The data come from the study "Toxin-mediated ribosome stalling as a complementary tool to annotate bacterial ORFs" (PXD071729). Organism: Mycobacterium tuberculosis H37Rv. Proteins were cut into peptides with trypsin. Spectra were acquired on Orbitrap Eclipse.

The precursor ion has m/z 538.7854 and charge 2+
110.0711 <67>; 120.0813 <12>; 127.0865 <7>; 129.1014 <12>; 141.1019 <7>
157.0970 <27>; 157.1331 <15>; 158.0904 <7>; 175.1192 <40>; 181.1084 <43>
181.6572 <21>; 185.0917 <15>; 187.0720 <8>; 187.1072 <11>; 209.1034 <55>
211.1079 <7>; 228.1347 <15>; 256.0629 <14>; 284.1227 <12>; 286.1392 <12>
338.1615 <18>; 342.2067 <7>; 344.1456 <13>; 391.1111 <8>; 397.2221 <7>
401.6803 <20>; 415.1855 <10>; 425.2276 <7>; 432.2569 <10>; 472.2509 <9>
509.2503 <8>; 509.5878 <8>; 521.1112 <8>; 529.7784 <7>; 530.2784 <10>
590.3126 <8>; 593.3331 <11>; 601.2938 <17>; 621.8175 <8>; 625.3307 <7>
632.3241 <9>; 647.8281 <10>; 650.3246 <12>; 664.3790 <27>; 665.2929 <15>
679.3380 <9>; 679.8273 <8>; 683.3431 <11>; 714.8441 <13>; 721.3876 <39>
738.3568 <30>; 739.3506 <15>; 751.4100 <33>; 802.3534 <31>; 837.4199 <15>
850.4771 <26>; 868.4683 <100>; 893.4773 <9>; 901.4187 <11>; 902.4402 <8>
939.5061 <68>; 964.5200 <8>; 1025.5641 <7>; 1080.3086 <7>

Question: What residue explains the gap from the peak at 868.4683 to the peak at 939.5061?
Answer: The spacing of 71.0378 matches alanine (A), whose residue mass is 71.0371.

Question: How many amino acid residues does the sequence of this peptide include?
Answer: Length: 10 residues.

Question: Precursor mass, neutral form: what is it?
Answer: In daltons, 1075.556, from (m/z − 1.00728) × 2.

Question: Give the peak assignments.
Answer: imm. H (110.0711) | imm. F (120.0813) | y1-NH3 (158.0904) | y1 (175.1192) | a2 (181.1084) | b2 (209.1034) | b3-H2O (338.1615) | p-H2O^2+ (529.7784) | y6 (664.3790) | y8 (868.4683) | y9 (939.5061)

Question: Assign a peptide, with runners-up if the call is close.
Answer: HAFGASFLAR
Conf.: firm

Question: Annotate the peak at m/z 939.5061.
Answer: The signal at m/z 939.5061 corresponds to y9, namely the last 9 residues (AFGASFLAR), charge 1+.

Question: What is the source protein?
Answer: Diacyltrehalose acyltransferase Chp2 (chp2, O50440), residues 178 to 187.

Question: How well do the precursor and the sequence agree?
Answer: That is an error of -0.1 ppm, since the calculated m/z is 538.7854.

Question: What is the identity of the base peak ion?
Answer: The peak at m/z 868.4683 comes from y8, that is, the last 8 residues (FGASFLAR), charge 1+.